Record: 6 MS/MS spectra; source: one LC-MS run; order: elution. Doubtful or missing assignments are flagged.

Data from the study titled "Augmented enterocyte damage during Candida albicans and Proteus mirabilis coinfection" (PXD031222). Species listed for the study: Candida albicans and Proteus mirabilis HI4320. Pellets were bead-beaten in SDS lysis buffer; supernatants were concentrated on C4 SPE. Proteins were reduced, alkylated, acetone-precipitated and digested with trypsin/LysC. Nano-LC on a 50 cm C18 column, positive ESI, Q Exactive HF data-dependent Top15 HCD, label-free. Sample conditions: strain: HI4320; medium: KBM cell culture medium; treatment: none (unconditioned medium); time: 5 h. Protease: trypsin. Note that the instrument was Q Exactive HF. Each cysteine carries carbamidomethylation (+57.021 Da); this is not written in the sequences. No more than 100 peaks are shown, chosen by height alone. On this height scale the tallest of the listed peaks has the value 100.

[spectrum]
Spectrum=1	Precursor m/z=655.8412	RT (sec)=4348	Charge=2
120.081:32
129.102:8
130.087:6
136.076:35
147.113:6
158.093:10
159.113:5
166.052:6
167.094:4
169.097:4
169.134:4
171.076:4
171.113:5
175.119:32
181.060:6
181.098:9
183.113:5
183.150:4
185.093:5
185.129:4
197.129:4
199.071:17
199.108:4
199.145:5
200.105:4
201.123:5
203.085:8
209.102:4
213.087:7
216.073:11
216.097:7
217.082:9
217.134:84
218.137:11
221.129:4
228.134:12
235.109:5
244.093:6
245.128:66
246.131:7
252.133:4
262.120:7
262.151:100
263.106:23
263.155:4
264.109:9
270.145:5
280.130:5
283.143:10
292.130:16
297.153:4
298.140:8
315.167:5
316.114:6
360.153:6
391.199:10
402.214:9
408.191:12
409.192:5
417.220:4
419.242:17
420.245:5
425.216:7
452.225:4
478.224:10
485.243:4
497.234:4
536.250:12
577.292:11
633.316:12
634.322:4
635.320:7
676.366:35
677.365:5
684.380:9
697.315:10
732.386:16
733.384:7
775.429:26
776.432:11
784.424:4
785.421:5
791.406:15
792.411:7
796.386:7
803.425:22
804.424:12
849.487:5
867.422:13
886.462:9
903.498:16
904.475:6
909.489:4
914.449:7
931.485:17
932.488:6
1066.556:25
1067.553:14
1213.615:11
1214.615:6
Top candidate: PFYQVVVTDSR
Confidence: 99%
Close rivals: none
Matched intensity: 59%; Organism: Proteus mirabilis; Neutral mass: 1309.668 Da
Interpreted peaks:
262.15  y2
217.13  a2
245.13  b2
676.37  y6
136.08  imm(Y)
175.12  y1
120.08  imm(F)
775.43  y7
1066.56  y9
199.07  internal-TD-H2O
292.13  internal-YQ
903.50  y8
1067.55  y9 13C
228.13  internal-QV
408.19  b3
536.25  b4
577.29  y5
218.14  a2 13C
1213.62  y10
776.43  y7 13C
478.22  y4
158.09  y1-NH3
391.20  internal-YQV
217.08  internal-TD
886.46  y8-NH3
635.32  b5
246.13  b2 13C
1214.62  y10 13C
360.15  y3-NH3
677.37  y6 13C
199.15  internal-VV
201.12  internal-VT
409.19  b3 13C
183.11  internal-VT-H2O
263.16  y2 13C

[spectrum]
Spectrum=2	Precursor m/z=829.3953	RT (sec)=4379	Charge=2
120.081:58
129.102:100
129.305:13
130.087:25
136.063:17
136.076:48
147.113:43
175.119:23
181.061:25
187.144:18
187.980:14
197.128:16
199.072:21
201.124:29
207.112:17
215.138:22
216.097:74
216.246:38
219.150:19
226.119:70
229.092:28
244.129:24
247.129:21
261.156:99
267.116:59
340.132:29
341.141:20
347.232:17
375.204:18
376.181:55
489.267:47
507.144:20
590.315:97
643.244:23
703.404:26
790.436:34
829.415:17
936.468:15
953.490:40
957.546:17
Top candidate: SQNNNFYSITLDNK
Confidence: 99%
Close rivals: none
Matched intensity: 66%; Organism: Proteus mirabilis; Neutral mass: 1656.776 Da; Peptide ends: one end was not made by the enzyme
Interpreted peaks:
129.10  y1-H2O
261.16  y2
590.32  y5
216.10  b2
120.08  imm(F)
376.18  y3
136.08  imm(Y)
489.27  y4
147.11  y1
953.49  y8
790.44  y7
201.12  internal-SI
229.09  internal-NN
703.40  y6
130.09  y1-NH3
244.13  y2-NH3
215.14  internal-IT
199.07  b2-NH3
187.14  internal-IT-CO
197.13  internal-IT-H2O
936.47  y8-NH3

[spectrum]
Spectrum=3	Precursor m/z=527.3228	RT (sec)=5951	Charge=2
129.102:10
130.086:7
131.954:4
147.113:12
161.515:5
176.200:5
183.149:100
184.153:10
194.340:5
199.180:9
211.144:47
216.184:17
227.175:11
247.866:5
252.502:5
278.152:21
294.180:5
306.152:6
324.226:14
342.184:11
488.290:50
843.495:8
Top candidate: PILLEPIMK
Confidence: 99%
Close rivals: none
Matched intensity: 84%; Organism: Proteus mirabilis; Neutral mass: 1052.631 Da
Interpreted peaks:
183.15  a2
488.29  y4
211.14  b2
278.15  y2
324.23  b3
147.11  y1
227.18  internal-IL
342.18  internal-PIM
184.15  a2 13C
129.10  y1-H2O
199.18  internal-IL-CO
843.50  y7
130.09  y1-NH3

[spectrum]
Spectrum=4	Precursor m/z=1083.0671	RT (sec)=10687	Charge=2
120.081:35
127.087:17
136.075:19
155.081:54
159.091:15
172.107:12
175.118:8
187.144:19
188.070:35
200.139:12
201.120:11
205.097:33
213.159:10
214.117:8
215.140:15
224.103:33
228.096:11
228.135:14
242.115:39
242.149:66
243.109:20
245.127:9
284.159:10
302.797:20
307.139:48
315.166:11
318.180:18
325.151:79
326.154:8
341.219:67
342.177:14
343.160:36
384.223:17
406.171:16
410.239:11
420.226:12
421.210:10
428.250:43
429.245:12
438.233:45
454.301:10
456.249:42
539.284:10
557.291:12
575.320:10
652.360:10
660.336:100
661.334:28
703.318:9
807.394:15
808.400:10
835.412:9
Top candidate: IQVLSEYNQVIAFPGSTLW
Confidence: 90%
Close rivals: none
Matched intensity: 49%; Organism: Proteus mirabilis; Neutral mass: 2164.120 Da; Peptide ends: one end was not made by the enzyme
Interpreted peaks:
660.34  y6
341.22  b3
242.15  b2
428.25  internal-QVLS
242.12  internal-PGS
343.16  internal-PGST
120.08  imm(F)
205.10  y1
224.10  internal-PGS-H2O
661.33  y6 13C
136.08  imm(Y)
318.18  y2
406.17  internal-YNQ
159.09  imm(W)
807.39  y7
342.18  internal-NQV
454.30  b4
652.36  b6-H2O
808.40  y7 13C

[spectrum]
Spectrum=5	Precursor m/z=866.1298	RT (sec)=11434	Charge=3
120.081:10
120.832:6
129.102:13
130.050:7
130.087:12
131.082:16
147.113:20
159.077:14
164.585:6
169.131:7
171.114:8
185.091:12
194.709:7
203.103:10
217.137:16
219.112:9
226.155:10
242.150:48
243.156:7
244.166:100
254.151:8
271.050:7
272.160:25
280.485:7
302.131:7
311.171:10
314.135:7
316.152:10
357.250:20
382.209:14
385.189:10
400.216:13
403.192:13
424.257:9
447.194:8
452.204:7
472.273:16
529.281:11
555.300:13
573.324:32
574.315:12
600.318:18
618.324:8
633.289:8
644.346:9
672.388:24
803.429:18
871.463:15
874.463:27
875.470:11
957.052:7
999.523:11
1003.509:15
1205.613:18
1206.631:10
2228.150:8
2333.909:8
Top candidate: SALQFAASIAGLM(ox)ITTEAMVTDLPK as its M+1 isotope
Confidence: 90%
Close rivals: none
Matched intensity: 74%; Organism: Proteus mirabilis; Neutral mass: 2595.368 Da (M+1 peak)
Interpreted peaks:
244.17  y2
242.15  internal-LQ
573.32  y5
874.46  y8
272.16  b3
672.39  y6
357.25  y3
147.11  y1
803.43  y7
1205.61  y11
600.32  b6-H2O
131.08  a2
472.27  y4
871.46  b9-H2O
1003.51  y9
382.21  b4-H2O
159.08  b2
129.10  y1-H2O
400.22  b4
130.09  y1-NH3
185.09  internal-TT-H2O
529.28  b5-H2O
999.52  b11-H2O
875.47  y8 13C
203.10  internal-TT
316.15  internal-VTD
226.16  y2-H2O
120.08  imm(F)
219.11  internal-FA
618.32  b6
254.15  b3-H2O
171.11  internal-GL
243.16  internal-LQ 13C

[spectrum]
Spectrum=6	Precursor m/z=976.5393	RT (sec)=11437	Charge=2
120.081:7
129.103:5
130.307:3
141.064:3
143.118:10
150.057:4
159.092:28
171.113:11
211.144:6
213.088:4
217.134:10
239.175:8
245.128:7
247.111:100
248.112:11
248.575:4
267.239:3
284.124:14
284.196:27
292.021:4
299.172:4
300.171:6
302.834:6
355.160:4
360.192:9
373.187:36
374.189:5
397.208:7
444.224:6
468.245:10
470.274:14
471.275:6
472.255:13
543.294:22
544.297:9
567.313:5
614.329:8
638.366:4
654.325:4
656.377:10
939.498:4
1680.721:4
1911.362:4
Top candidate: GIIWPDAIAPFQVAILPM
Confidence: 80%
Close rivals: another sequence or form [20%]
Neutral mass: 1951.064 Da
Interpreted peaks:
247.11  y2
373.19  internal-PFQ
159.09  imm(W)
284.20  b3
543.29  internal-PFQVA
470.27  b4
284.12  internal-PDA
472.26  internal-PFQV
171.11  b2
248.11  y2 13C
656.38  internal-PFQVAI
468.25  internal-PDAIA
143.12  a2
217.13  internal-PF-CO
544.30  internal-PFQVA 13C
360.19  y3
120.08  imm(F)
397.21  internal-PDAI
245.13  internal-PF
444.22  internal-APFQ
300.17  internal-IW
471.28  b4 13C
211.14  internal-LP
374.19  internal-PFQ 13C
150.06  y1
213.09  internal-PD
299.17  internal-QVA